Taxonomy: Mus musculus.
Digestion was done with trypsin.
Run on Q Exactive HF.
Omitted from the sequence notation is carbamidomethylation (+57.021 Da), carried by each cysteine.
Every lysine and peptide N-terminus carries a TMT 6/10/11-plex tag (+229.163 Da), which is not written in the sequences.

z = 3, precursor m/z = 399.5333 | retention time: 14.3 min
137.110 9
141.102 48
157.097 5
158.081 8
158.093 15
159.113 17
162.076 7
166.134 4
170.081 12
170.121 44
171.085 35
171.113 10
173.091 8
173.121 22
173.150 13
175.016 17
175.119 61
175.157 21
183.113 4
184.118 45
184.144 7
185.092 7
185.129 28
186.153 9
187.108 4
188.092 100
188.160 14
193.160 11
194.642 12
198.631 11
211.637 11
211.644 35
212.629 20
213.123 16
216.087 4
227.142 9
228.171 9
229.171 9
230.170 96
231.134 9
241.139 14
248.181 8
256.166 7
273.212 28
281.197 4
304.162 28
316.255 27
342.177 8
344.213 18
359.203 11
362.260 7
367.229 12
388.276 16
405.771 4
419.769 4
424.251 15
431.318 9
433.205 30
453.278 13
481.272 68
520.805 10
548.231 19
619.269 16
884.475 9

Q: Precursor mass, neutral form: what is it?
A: Evaluating 3 × (m/z − 1.00728) gives 1195.578 Da.

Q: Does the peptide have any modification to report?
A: None.

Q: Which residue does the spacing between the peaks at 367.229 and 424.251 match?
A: The residue matching the gap of 57.022 is glycine (G), residue mass 57.021.

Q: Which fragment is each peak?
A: y1+ at 175.12 | y2+ at 304.16 | y3+ at 433.21 | y4+ at 548.23 | y5+ at 619.27 | b1+ at 367.23 | b1++ at 184.12 | b2+ at 424.25 | b2++ at 212.63 | b3+ at 481.27 | b3++ at 241.14 | y1-NH3+ at 158.09 | a3+ at 453.28 | tag ion at 230.17

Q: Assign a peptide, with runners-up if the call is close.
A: HGGPADEER 99%

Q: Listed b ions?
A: b1, b2 and b3.

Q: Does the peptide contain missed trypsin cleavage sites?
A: Count: 0.

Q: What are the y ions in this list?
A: y1, y2, y3, y4 and y5.

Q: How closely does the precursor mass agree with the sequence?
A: The theoretical value, m/z 399.5334, yields a relative error of -0.3 ppm.